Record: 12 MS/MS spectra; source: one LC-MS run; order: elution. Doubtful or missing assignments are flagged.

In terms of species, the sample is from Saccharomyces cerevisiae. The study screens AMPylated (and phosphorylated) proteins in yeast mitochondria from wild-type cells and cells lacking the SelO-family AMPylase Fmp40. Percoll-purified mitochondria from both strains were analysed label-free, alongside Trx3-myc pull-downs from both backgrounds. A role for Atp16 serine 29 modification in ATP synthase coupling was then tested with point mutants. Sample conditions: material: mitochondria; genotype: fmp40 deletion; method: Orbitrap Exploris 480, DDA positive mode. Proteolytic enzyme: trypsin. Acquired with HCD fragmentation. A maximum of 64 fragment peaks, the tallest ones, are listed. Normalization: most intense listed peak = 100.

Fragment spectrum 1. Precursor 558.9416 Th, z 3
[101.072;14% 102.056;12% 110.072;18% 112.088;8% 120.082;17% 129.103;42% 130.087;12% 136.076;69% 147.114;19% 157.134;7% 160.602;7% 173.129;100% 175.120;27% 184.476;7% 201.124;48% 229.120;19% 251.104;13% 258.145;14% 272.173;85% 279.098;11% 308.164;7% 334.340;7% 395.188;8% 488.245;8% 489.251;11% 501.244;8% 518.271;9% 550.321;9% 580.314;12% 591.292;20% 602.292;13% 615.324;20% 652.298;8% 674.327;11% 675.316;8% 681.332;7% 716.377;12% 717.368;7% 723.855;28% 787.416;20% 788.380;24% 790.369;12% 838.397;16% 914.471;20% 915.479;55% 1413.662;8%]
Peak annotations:
y_1: 175.120
y_4: 518.271
y_5: 615.324
y_5++: 308.164
y_6: 716.377
y_11++: 674.327
y_12++: 723.855
y_13++: 788.380
b_2: 229.120
y_4-NH3: 501.244
a_2: 201.124
imm. Q: 101.072
imm. E: 102.056
imm. H: 110.072
imm. R-NH3: 112.088
Best hit: VEVTEHELTPSQQR, carrying a sodium ion in place of a proton (+21.982 Da) at an undetermined site
Probability correct: 90%
Taxon: Saccharomyces cerevisiae

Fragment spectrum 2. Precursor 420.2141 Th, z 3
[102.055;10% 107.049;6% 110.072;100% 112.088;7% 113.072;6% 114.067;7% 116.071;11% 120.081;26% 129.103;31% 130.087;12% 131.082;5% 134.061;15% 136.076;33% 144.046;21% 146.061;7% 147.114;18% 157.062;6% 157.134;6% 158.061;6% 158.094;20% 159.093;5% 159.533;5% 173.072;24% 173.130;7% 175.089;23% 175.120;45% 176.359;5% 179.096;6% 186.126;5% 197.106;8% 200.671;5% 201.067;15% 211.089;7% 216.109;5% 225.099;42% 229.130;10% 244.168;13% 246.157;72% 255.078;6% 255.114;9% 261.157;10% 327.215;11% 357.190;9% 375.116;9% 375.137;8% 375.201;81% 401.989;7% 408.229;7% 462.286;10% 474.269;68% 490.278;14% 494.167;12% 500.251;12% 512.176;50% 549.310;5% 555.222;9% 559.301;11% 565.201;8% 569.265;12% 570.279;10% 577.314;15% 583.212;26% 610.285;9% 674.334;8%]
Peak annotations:
y_1: 147.114
y_2: 261.157
y_2++: 131.082
y_3: 408.229
y_5: 610.285
b_3: 327.215
b_4: 490.278
b_5: 577.314
y_1-H2O: 129.103
y_1-NH3: 130.087
b_5-H2O: 559.301
a_4: 462.286
imm. R-NH3: 112.088
imm. F: 120.081
imm. Y: 136.076
Best hit: RIGYSASDFNK selected as M+1
Probability correct: 95%
Monoisotopic mass: 1256.6149 Da
Taxon: Saccharomyces cerevisiae
Stretches of unproven order: R1-G3, S7-D8

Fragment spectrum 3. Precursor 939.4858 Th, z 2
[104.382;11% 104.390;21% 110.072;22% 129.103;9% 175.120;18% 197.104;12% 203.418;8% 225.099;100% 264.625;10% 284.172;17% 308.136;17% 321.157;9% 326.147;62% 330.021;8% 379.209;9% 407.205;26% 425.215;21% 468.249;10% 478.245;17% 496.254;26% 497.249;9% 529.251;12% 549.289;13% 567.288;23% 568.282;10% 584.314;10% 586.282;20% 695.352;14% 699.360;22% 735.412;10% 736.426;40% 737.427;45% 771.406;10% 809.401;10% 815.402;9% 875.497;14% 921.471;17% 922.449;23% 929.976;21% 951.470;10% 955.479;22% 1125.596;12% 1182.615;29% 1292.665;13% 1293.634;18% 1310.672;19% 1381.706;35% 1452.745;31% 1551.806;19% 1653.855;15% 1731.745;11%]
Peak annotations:
y_2: 284.172
y_4: 529.251
y_5: 586.282
y_6: 699.360
y_9: 955.479
y_9++: 478.245
y_11: 1125.596
y_12: 1182.615
y_13: 1310.672
y_14: 1381.706
y_15: 1452.745
y_16: 1551.806
b_2: 225.099
b_3: 326.147
b_4: 425.215
b_5: 496.254
b_6: 567.288
b_7: 695.352
b_9: 809.401
y_1-H2O: 129.103
y_13-NH3: 1293.634
b_3-H2O: 308.136
b_4-H2O: 407.205
a_2: 197.104
prec-H2O++: 929.976
imm. H: 110.072
Best hit: SHTVAAQGGINAALGNMHK selected as M+1
Probability correct: 99%
Monoisotopic mass: 1875.9374 Da
Taxon: Saccharomyces cerevisiae
Stretches of unproven order: S1-H2, N11-A13, N16-M17, H18-K19

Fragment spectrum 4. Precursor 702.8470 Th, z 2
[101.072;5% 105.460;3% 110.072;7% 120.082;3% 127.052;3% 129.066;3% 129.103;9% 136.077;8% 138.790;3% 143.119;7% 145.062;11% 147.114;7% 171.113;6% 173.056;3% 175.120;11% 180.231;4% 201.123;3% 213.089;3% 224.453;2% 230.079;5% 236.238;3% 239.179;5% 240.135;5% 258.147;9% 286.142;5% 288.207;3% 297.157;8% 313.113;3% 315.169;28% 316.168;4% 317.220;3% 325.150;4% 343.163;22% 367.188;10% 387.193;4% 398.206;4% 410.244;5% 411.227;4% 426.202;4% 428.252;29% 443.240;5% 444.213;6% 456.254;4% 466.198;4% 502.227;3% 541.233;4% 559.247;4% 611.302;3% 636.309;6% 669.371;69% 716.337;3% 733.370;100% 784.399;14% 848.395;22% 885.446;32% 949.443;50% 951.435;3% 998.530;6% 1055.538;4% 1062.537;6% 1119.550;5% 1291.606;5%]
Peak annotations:
y_1: 175.120
y_2: 288.207
y_5: 636.309
y_6: 733.370
y_6++: 367.188
y_7: 848.395
y_8: 949.443
y_9: 1062.537
y_10: 1119.550
y_12: 1291.606
b_2: 171.113
b_3: 286.142
b_4: 343.163
b_5: 456.254
y_6-CH4SO: 669.371
y_6-NH3: 716.337
y_7-CH4SO: 784.399
y_8-CH4SO: 885.446
y_9-CH4SO: 998.530
b_4-H2O: 325.150
a_2: 143.119
a_3: 258.147
a_4: 315.169
a_5: 428.252
int(GN[+0.9840]-CO): 145.062
int(GN[+0.9840]): 173.056
int(DP): 213.089
int(GN[+0.9840]G): 230.079
Best hit: LGN[+0.9840]GITDPSM[+15.9949]NIR
Probability correct: 99%
Monoisotopic mass: 1403.6715 Da
Taxon: Saccharomyces cerevisiae
Stretches of unproven order: S9-N11

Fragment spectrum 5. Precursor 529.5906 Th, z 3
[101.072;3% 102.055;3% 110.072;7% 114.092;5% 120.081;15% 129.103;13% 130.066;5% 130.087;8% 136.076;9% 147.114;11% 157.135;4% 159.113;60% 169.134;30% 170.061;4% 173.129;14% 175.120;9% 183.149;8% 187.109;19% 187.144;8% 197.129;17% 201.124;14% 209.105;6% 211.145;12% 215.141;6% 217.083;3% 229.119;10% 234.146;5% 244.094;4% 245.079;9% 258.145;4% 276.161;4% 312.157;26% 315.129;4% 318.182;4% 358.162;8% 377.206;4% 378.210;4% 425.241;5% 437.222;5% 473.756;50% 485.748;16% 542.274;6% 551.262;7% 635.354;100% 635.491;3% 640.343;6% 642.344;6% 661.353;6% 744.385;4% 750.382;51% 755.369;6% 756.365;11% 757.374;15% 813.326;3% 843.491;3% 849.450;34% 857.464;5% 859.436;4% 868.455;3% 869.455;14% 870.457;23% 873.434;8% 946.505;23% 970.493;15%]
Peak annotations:
y_1: 147.114
y_2: 234.146
y_6: 661.353
b_2: 209.105
b_5: 551.262
b_7: 813.326
y_1-H2O: 129.103
y_1-NH3: 130.087
y_4-NH3++: 201.124
imm. E: 102.055
imm. H: 110.072
Best hit: AHN[+0.9840]NIM[+15.9949]DINEAISK
Probability correct: 35%
Alternatives: AHNN[+0.9840]IM[+15.9949]DINEAISK (35%)

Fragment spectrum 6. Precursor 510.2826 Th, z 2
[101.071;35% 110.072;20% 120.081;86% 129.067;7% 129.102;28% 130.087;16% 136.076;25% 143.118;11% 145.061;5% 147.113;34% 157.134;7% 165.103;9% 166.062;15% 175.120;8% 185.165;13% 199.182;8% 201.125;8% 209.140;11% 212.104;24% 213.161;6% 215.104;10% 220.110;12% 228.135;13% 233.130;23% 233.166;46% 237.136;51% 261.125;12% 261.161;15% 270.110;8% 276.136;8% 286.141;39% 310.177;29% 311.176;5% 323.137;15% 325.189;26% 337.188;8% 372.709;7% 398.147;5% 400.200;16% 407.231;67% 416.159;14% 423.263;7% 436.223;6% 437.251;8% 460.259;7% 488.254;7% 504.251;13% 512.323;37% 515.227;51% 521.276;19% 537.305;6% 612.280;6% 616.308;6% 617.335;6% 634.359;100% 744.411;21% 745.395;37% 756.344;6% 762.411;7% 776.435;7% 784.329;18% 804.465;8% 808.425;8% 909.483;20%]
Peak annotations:
y_1: 147.113
b_2: 276.136
b_4: 504.251
b_5: 617.335
b_6: 745.395
y_1-H2O: 129.102
y_1-NH3: 130.087
imm. Q: 101.071
imm. F: 120.081
Best hit: FQLN[+0.9840]IQQK
Probability correct: 40%

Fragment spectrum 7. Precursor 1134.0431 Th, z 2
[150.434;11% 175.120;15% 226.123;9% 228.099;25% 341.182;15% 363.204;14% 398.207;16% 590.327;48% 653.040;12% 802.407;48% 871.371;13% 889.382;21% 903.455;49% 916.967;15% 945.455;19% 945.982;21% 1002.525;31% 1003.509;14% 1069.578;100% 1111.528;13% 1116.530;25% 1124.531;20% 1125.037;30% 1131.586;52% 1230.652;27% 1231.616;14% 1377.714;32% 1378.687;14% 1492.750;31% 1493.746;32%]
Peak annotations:
y_1: 175.120
y_3: 363.204
y_5: 590.327
y_7: 802.407
y_8: 903.455
y_9: 1002.525
y_10: 1131.586
y_11: 1230.652
y_12: 1377.714
y_13: 1492.750
y_16++: 916.967
y_17++: 945.455
b_9: 889.382
b_3-H2O: 228.099
b_9-H2O: 871.371
prec-H2O++: 1124.531
prec-NH3++: 1125.037
int(PDK): 341.182
int(GPDK): 398.207
y_13 isotope: 1493.746
Best hit: GSTMGPDKDFVEVTPDNISTR selected as M+1
Probability correct: 99%
Monoisotopic mass: 2265.0583 Da
Taxon: Saccharomyces cerevisiae
Stretches of unproven order: G1-M4, P6-K8, P15-D16, N17-I18, S19-T20

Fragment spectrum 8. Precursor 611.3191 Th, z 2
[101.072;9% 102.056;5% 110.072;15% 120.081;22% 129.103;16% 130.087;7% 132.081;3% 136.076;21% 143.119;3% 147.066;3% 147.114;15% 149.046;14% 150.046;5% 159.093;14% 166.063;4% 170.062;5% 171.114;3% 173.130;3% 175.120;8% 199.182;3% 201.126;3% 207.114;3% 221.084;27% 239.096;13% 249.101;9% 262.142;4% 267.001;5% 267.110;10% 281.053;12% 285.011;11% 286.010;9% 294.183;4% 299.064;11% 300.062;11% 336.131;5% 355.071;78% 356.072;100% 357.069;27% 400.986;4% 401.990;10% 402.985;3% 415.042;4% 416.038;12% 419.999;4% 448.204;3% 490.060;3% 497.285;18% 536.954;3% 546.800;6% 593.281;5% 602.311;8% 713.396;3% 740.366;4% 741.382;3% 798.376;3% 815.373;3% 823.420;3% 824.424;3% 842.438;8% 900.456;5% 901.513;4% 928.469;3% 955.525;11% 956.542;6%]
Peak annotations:
y_1: 147.114
y_2: 294.183
y_7: 842.438
y_8: 955.525
y_9++: 546.800
b_2: 267.110
b_7: 815.373
y_1-H2O: 129.103
y_1-NH3: 130.087
y_7-H2O: 824.424
b_2-H2O: 249.101
a_1: 102.056
prec-H2O++: 602.311
imm. H: 110.072
imm. F: 120.081
Best hit: EHLENLGIFK, carrying a sodium ion in place of a proton (+21.982 Da) at an undetermined site
Probability correct: 75%

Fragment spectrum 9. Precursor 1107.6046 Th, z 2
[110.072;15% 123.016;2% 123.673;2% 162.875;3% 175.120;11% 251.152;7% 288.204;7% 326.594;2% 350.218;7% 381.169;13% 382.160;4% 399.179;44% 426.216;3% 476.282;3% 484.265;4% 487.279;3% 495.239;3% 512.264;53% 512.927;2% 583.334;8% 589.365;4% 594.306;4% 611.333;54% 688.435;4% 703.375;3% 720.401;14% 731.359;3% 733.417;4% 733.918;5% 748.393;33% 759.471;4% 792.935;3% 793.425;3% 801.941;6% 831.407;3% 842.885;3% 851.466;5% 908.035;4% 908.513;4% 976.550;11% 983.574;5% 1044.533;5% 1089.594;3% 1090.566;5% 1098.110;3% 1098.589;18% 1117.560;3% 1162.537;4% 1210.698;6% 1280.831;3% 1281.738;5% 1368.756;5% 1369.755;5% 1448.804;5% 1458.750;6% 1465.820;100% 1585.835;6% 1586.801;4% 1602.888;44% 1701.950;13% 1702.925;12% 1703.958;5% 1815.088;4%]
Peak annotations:
y_1: 175.120
y_2: 288.204
y_4: 476.282
y_5: 589.365
y_6: 688.435
y_7: 759.471
y_9: 983.574
y_11: 1210.698
y_12: 1281.738
y_13: 1368.756
y_14: 1465.820
y_14++: 733.417
y_15: 1602.888
y_15++: 801.941
y_16: 1701.950
y_16++: 851.466
y_18++: 976.550
b_3: 399.179
b_4: 512.264
b_5: 611.333
b_6: 748.393
b_10: 1117.560
y_14-NH3: 1448.804
y_15-NH3: 1585.835
y_15-H2O++: 792.935
y_15-NH3++: 793.425
b_3-H2O: 381.169
b_4-NH3: 495.239
b_5-NH3: 594.306
b_6-NH3: 731.359
a_4: 484.265
a_5: 583.334
a_6: 720.401
prec-H2O++: 1098.110
prec-NH3++: 1098.589
int(HL): 251.152
int(HLV): 350.218
int(HLVH): 487.279
imm. H: 110.072
y_14++ isotope: 733.918
y_13 isotope: 1369.755
Best hit: NFHLVHPSANISHAVLSTIR selected as M+1
Probability correct: 99%
Monoisotopic mass: 2212.1865 Da
Taxon: Saccharomyces cerevisiae
Stretches of unproven order: N1-F2, S12-H13, S17-T18

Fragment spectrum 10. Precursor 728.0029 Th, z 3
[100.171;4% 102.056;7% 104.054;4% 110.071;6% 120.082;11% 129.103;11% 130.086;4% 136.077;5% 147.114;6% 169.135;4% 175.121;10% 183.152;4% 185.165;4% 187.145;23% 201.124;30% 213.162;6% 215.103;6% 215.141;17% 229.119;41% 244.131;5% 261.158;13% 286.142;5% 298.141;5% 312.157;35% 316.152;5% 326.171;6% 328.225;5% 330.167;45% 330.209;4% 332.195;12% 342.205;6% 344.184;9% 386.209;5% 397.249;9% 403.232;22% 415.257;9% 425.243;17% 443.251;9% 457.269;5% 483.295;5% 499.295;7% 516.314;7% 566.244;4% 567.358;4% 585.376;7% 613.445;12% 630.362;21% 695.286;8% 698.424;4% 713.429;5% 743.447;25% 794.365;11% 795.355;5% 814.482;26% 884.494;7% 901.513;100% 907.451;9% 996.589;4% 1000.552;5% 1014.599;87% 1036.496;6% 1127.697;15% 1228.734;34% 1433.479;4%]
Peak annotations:
y_1: 175.121
y_4: 566.244
y_5: 695.286
y_6: 794.365
y_7: 907.451
y_8: 1036.496
b_2: 215.103
b_3: 316.152
b_3-H2O: 298.141
imm. E: 102.056
imm. M: 104.054
Best hit: VDTIDDPEM[+15.9949]LELVEMEMR selected as M+1
Probability correct: 90%
Monoisotopic mass: 2179.9687 Da
Taxon: Saccharomyces cerevisiae
Stretches of unproven order: V1-D2, I4-L10, M15-M17

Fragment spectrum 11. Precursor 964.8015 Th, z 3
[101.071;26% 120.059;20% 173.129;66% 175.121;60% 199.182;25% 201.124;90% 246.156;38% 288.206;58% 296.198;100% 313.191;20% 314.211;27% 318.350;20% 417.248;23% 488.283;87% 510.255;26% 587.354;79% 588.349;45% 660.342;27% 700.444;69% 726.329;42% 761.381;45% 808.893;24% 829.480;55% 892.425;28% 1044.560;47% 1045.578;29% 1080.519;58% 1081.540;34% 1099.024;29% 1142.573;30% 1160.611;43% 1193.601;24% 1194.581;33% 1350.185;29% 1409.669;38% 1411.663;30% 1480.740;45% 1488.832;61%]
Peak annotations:
y_1: 175.121
y_2: 246.156
y_6: 660.342
y_7: 761.381
y_8: 892.425
y_10: 1080.519
y_11: 1193.601
y_13: 1409.669
b_4: 510.255
b_6: 726.329
b_12: 1411.663
imm. Q: 101.071
Best hit: MHQLSEPQIM[+15.9949]SIASELSTMTIEGDAR selected as M+1
Probability correct: 90%
Monoisotopic mass: 2890.3511 Da
Taxon: Saccharomyces cerevisiae
Stretches of unproven order: M1-L4, S5-E6, P7-I12, S14-E15, S17-T18, I21-D24

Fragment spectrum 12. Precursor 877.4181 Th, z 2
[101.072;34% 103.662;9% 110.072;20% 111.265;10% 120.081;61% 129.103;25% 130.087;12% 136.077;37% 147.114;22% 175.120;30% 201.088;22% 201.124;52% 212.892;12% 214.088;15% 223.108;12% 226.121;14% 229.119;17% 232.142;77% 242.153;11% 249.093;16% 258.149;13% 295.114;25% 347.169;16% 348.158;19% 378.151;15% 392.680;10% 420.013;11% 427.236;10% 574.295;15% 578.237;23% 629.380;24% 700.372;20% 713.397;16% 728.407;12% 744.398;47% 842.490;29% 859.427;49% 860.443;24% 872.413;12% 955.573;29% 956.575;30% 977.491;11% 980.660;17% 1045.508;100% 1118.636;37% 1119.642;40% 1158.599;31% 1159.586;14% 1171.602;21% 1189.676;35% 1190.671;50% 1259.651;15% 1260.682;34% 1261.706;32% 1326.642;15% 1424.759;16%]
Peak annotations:
y_1: 175.120
y_2: 232.142
y_3: 347.169
y_5: 574.295
y_7: 744.398
y_8: 859.427
y_9: 1045.508
y_10: 1158.599
y_11: 1259.651
b_2: 201.088
b_3: 348.158
b_5-H2O: 578.237
imm. F: 120.081
Best hit: AEFM[+15.9949]TLWDGLLNN[+0.9840]GR
Probability correct: 99%
Monoisotopic mass: 1752.8141 Da
Taxon: Saccharomyces cerevisiae
Stretches of unproven order: A1-E2, G9-L10, L11-N12